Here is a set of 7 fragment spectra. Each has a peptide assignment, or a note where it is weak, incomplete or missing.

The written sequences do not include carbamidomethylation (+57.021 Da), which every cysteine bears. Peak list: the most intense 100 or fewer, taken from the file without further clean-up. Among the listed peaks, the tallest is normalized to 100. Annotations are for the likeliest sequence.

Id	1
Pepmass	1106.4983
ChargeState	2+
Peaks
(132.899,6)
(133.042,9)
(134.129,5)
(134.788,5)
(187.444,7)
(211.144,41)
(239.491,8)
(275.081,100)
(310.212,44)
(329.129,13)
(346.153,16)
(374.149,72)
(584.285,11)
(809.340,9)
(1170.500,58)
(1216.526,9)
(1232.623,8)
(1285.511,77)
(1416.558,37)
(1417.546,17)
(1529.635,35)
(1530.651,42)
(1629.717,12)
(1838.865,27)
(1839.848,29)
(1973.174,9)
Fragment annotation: none made
Top candidate: unidentified

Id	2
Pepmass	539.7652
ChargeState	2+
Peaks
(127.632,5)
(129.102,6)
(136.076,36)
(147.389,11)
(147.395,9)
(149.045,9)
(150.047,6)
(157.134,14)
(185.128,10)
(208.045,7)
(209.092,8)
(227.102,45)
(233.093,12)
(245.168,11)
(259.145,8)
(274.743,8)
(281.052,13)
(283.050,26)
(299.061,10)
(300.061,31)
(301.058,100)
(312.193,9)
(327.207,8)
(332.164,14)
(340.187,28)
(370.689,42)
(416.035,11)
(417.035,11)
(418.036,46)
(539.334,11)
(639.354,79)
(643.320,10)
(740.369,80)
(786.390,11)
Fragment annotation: none made
Top candidate: unidentified

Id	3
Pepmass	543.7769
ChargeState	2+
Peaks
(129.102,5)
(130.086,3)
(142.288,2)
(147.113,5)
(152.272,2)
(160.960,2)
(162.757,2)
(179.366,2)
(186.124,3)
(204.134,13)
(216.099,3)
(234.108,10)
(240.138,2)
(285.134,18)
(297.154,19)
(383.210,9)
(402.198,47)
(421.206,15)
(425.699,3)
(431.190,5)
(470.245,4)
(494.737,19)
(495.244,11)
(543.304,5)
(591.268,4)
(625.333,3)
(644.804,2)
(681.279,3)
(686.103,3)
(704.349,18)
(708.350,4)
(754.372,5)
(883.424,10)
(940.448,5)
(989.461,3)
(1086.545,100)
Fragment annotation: none made
Top candidate: unknown

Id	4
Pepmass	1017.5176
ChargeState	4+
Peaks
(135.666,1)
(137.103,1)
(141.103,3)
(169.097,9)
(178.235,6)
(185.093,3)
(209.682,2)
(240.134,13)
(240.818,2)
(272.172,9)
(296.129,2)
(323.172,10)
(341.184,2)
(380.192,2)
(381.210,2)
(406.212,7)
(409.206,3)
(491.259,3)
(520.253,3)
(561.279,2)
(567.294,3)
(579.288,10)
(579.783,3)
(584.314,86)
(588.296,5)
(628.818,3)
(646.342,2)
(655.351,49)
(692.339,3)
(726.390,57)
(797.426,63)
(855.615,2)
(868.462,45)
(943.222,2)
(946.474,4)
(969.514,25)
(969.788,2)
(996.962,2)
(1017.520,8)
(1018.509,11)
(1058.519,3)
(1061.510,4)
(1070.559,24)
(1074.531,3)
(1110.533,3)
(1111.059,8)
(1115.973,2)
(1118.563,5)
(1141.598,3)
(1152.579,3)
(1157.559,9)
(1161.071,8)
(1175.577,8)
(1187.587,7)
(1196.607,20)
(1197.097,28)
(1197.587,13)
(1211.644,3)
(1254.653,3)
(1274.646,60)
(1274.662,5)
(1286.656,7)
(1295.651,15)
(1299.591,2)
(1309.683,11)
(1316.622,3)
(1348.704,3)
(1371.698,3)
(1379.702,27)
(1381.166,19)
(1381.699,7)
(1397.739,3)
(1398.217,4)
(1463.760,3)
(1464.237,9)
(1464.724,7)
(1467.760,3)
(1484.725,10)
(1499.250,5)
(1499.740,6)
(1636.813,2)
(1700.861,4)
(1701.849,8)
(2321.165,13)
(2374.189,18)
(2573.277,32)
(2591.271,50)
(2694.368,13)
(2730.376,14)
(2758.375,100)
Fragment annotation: int. PA-CO 141.103, int. PA 169.097, int. PS 185.093, int. APA 240.134, y2 272.172, int. PAAT 341.184, int. PADHV 520.253, y5-NH3 567.294, b10-H2O²⁺ 579.288, y5 584.314, b10²⁺ 588.296, b11-H2O²⁺ 628.818, y14-H2O²⁺ 646.342, y6 655.351, y7 726.390, y8 797.426, y9 868.462, b8 946.474, y10 969.514, precursor⁴⁺ 1017.520, y11 1070.559, b9 1074.531, b20²⁺ 1110.533, y12 1141.598, b21-NH3²⁺ 1152.579, b10-H2O 1157.559, b21²⁺ 1161.071, b10 1175.577, b22-H2O²⁺ 1187.587, b22²⁺ 1196.607, b11 1274.646, b24-H2O²⁺ 1286.656, b24²⁺ 1295.651, y14 1309.683, y28²⁺ 1348.704, b12 1371.698, b26²⁺ 1379.702, b28²⁺ 1463.760, b29²⁺ 1499.250, b29²⁺ M+1 1499.740, b15 1700.861, b21 2321.165, b22-H2O 2374.189, b24-NH3 2573.277, b26-CH4SO 2694.368, a26 2730.376, b26 2758.375
Top candidate: (ac)-STTM(ox)RPTLQTVPESLPADHVTAPTPAPAATTAAAAPSQPR
Confidence in the match: 99%
Close rivals: none in contention
Mods: acetylation on the N-terminus and oxidation on M4
Precursor error: -0.4 ppm
Intensity explained: 75%
Protein match: MAP/microtubule affinity-regulating kinase 3 (LOC113505160, A0A7E5WTP6)
Taxon: Trichoplusia ni

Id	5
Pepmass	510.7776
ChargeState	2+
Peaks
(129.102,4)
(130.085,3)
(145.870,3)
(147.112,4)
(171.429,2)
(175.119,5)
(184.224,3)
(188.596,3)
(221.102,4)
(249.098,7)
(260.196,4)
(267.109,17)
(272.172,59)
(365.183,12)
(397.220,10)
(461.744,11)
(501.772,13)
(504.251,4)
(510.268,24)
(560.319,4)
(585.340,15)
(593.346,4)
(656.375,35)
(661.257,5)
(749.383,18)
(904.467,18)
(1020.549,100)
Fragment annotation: none made
Top candidate: none found

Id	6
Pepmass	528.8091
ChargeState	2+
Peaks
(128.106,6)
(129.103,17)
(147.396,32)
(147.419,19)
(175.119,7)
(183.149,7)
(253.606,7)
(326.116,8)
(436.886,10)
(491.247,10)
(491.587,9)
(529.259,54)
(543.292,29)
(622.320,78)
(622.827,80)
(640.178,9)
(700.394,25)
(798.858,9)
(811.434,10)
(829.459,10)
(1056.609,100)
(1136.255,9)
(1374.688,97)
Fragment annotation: none made
Top candidate: no confident match

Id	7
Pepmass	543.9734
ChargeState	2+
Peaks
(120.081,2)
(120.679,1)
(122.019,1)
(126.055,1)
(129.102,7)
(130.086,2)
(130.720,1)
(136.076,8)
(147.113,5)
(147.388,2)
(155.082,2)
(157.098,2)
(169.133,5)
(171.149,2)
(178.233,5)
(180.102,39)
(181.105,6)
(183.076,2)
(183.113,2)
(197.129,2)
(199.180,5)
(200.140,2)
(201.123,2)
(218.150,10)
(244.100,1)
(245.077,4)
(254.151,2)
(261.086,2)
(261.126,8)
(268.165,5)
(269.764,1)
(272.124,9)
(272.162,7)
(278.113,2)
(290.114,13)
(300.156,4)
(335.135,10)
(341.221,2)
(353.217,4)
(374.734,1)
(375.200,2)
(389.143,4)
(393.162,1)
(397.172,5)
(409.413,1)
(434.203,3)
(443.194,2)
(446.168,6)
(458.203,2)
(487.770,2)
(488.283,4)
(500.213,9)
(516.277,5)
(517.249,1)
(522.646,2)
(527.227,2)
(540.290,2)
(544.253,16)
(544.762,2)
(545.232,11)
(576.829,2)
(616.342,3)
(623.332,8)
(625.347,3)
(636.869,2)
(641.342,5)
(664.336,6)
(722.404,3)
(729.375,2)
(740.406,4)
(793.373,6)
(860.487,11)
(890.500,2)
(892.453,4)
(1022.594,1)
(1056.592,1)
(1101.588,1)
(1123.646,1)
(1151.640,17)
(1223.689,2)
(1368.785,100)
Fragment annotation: none made
Top candidate: no reliable match

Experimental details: The study's record names Spodoptera frugiperda and Trichoplusia ni. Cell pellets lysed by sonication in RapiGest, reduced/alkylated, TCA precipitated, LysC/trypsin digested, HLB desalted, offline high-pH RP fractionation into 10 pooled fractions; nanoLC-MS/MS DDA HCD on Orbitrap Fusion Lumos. Protease for the digest: trypsin. Fragments with a clear isotope pattern were recalculated as singly charged ions.